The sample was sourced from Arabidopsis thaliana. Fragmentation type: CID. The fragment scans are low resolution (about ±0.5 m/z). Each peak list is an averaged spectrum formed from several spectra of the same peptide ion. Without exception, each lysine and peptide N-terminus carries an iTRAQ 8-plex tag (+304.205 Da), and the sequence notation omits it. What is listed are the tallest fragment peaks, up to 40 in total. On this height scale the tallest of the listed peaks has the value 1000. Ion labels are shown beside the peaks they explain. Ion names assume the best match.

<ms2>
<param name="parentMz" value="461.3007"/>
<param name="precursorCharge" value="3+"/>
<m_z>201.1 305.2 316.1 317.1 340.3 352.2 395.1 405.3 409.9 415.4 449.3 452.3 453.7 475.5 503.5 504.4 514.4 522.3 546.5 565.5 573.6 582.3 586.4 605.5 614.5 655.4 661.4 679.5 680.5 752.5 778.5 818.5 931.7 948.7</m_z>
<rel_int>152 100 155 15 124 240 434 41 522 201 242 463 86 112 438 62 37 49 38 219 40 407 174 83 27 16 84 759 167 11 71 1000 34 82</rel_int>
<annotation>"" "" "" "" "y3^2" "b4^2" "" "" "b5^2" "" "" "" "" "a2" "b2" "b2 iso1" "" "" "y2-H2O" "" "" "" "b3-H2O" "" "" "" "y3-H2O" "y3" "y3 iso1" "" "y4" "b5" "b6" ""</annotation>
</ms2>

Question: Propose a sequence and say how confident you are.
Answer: VVTVDIK, firm

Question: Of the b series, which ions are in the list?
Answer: b2, b4, b5 and b6.

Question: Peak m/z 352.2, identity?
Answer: The identity of the m/z 352.2 peak is b4^2: the first 4 residues (VVTV), charge 2+.